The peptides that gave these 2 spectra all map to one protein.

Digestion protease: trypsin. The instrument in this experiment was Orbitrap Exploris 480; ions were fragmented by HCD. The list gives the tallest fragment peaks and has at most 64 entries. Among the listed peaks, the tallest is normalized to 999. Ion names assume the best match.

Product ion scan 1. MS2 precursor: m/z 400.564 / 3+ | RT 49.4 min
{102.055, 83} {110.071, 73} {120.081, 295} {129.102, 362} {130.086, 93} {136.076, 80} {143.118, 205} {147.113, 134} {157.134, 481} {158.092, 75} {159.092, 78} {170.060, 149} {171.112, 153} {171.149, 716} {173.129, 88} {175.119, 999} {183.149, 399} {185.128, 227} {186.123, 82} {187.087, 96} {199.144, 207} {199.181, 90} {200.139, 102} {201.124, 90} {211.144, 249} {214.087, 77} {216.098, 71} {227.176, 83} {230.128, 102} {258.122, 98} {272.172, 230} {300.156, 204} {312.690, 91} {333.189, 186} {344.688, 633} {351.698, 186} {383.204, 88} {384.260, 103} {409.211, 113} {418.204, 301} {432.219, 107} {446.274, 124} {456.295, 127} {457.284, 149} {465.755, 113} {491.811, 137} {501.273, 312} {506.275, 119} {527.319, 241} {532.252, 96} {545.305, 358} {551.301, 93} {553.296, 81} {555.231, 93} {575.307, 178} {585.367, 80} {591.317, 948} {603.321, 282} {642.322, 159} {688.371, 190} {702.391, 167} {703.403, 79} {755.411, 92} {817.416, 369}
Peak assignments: 175.12 y_1 | 418.20 y_4 | 603.32 y_5 | 702.39 y_6 | 351.70 y_6(2+) | 817.42 y_7 | 409.21 y_7(2+) | 465.76 y_8(2+) | 501.27 y_9(2+) | 199.14 b_2 | 158.09 y_1-17 | 171.15 a_2 | 300.16 int ALD
Best candidate: VVALDVK(cam)AGDR [90%]

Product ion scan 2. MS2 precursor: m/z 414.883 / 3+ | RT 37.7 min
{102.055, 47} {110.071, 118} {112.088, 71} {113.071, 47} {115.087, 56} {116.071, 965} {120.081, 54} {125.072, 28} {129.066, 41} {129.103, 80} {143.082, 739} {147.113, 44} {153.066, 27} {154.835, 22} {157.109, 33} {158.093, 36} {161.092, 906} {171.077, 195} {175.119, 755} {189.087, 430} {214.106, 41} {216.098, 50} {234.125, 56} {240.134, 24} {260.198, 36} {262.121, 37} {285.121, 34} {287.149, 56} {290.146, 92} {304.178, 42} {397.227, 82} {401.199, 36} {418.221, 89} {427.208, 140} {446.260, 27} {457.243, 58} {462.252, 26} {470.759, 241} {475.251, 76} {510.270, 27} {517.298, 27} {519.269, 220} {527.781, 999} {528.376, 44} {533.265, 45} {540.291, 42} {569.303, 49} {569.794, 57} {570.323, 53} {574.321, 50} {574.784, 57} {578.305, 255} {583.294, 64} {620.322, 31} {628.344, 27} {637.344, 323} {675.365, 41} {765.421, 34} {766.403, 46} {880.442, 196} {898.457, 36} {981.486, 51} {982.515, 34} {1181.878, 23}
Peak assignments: 175.12 y_1 | 290.15 y_2 | 427.21 y_3 | 214.11 y_3(2+) | 540.29 y_4 | 637.34 y_5 | 397.23 y_6(2+) | 470.76 y_7(2+) | 527.78 y_8(2+) | 578.31 y_9(2+) | 189.09 b_2 | 157.11 y_1-18 | 158.09 y_1-17 | 519.27 y_8-17(2+) | 569.30 y_9-18(2+) | 569.79 y_9-17(2+) | 171.08 b_2-18 | 285.12 b_3-18 | 161.09 a_2 | 216.10 int TN | 234.13 int NF-28 | 262.12 int NF | 304.18 int FR | 418.22 int NFR | 110.07 immonium H | 112.09 immonium R-17 | 120.08 immonium F
Best candidate: STNFRPLHDR [99%]

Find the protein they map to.
Co-chaperonin GroES (groES, B5ZRD7, Rhizobium leguminosarum).

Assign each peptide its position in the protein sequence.
STNFRPLHDR (3-12), VVALDVKAGDR (57-67).

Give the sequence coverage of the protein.
Together they cover 21 out of 98 residues (21%).